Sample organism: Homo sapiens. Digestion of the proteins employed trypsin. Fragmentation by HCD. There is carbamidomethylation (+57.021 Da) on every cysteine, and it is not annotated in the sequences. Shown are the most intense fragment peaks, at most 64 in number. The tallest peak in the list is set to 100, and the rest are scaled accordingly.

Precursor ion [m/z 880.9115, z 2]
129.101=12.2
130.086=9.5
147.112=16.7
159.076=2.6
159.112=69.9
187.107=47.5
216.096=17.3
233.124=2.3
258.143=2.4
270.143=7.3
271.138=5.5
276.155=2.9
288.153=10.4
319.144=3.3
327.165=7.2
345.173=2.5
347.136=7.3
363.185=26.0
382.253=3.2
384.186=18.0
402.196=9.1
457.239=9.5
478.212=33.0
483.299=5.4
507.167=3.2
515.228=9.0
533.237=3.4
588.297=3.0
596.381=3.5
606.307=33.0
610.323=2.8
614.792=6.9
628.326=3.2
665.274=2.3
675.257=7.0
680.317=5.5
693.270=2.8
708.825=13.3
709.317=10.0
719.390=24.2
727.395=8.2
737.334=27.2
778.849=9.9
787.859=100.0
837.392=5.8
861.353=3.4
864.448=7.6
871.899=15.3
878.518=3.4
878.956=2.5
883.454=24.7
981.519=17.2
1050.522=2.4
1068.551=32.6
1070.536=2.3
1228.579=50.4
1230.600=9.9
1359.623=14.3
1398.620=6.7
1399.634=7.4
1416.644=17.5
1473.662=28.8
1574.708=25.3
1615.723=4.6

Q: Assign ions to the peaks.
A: 147.11 [y1]; 276.16 [y2]; 363.19 [y3]; 478.21 [y4]; 606.31 [y5]; 719.39 [y6]; 981.52 [y8]; 1068.55 [y9]; 1228.58 [y10]; 614.79 [y10^2+]; 1359.62 [y11]; 680.32 [y11^2+]; 1416.64 [y12]; 708.83 [y12^2+]; 1473.66 [y13]; 737.33 [y13^2+]; 1574.71 [y14]; 787.86 [y14^2+]; 837.39 [y15^2+]; 187.11 [b2]; 288.15 [b3]; 345.17 [b4]; 402.20 [b5]; 533.24 [b6]; 693.27 [b7]; 1398.62 [b13]; 129.10 [y1-H2O]; 130.09 [y1-NH3]; 258.14 [y2-H2O]; 588.30 [y5-H2O]; 864.45 [y7-H2O]; 778.85 [y14-H2O^2+]; 270.14 [b3-H2O]; 327.17 [b4-H2O]; 384.19 [b5-H2O]; 515.23 [b6-H2O]; 675.26 [b7-H2O]; 861.35 [b9-H2O]; 159.11 [a2]; 665.27 [a7]; 871.90 [precursor-H2O^2+]; 159.08 [int(TG)]; 216.10 [int(TGG)]; 347.14 [int(CSV)]; 1399.63 [b13 M+1]

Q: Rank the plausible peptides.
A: SVTGGMCSVYLKDSEK
Confidence in the match: 0.99

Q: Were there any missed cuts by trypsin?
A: 1 (after K12).

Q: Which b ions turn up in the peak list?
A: b2, b3, b4, b5, b6, b7 and b13.

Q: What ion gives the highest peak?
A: Identity of m/z 787.859: y14^2+ - the last 14 residues (TGGMCSVYLKDSEK), charge 2+.

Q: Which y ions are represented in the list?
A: y1, y2, y3, y4, y5, y6, y8, y9, y10, y11, y12, y13, y14 and y15.